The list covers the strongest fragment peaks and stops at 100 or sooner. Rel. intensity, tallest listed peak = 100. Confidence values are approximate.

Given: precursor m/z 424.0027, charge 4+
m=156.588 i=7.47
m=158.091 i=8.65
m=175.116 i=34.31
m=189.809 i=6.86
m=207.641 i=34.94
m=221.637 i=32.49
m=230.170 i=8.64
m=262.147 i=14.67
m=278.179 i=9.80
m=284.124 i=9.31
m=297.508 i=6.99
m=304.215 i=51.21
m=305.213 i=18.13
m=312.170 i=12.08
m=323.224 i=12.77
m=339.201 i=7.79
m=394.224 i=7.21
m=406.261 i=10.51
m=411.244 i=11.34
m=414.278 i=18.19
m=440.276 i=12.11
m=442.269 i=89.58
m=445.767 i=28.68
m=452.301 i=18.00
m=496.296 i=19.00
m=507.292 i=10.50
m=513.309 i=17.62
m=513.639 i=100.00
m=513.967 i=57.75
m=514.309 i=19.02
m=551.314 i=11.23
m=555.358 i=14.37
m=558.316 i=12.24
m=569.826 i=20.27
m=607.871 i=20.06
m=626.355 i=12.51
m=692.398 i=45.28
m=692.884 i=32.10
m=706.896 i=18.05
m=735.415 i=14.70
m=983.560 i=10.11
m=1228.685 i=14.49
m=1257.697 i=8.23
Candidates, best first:
1. [TMTpro]-HLFTPADK[TMTpro]R (0.99)
Chemical formula: C65[13C]14H127N17[15N]4O19
Calculated mass: 1691.9968 Da
Mass error: -8.9 ppm
Matched intensity: 38%
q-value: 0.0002
Observed mass: 1691.982 Da
Fragment ions: 175.116 [y1]; 304.215 [y2++]; 445.767 [y5++]; 496.296 [y6++]; 569.826 [y7++]; 626.355 [y8++]; 442.269 [b1]; 221.637 [b1++]; 555.358 [b2]; 278.179 [b2++]; 158.091 [y1-NH3]; 414.278 [a1]; 305.213 [tag ion]

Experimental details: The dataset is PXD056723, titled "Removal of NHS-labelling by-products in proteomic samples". Species listed for the study: Homo sapiens and Bos taurus. The sample: strain: Expi293; material: cell line tryptic peptides; treatment: Tris quench. Protease: trypsin. These are HCD spectra acquired on Orbitrap Ascend.